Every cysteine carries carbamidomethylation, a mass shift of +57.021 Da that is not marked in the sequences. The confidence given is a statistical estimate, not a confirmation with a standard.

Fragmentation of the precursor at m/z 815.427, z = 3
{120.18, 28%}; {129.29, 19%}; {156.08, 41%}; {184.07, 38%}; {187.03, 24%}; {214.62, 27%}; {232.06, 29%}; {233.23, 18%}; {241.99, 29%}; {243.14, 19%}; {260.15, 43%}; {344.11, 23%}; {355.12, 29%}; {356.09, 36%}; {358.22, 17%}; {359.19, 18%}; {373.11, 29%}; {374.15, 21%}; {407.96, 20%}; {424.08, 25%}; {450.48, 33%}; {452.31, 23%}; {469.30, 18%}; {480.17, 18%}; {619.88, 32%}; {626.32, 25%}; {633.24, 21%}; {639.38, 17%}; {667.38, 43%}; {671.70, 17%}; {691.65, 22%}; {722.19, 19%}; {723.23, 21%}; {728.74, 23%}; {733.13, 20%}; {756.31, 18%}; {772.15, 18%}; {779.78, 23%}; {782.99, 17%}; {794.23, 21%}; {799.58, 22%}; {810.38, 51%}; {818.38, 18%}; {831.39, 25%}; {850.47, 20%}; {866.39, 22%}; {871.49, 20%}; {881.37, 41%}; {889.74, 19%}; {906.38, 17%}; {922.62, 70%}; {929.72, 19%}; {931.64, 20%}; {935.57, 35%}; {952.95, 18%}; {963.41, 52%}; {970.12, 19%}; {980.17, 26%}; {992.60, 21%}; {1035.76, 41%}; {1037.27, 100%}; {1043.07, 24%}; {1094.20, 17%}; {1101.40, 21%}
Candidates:
1. QMIFGGPTSHILSHATVPVLMAH [0.90]
Molecular formula: C110H174N30O29S2 | Matched intensity: 24% | Bond coverage: 7 of 22 | Protein: Universal stress protein (BK022_10360, A0A1S1P5Z4) | Observed mass: 2443.259 Da
Assignments: 120.18 imm F | 156.08 y1 | 232.06 a2 | 260.15 b2 | 355.12 b3-H2O | 356.09 b3-NH3 | 358.22 y3 | 373.11 b3 | 667.38 y6 | 691.65 y20+++ | 889.74 b17++ | 906.38 y17++ | 963.41 y19++

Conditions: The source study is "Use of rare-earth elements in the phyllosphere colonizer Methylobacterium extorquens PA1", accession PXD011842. The sample is from Methylorubrum extorquens PA1. Recorded for this sample: strain: PA1; material: bacterial cells. Protein digestion was performed with trypsin. Recorded with HCD fragmentation (instrument: Orbitrap Fusion). Fragment m/z values are accurate only to about 0.5.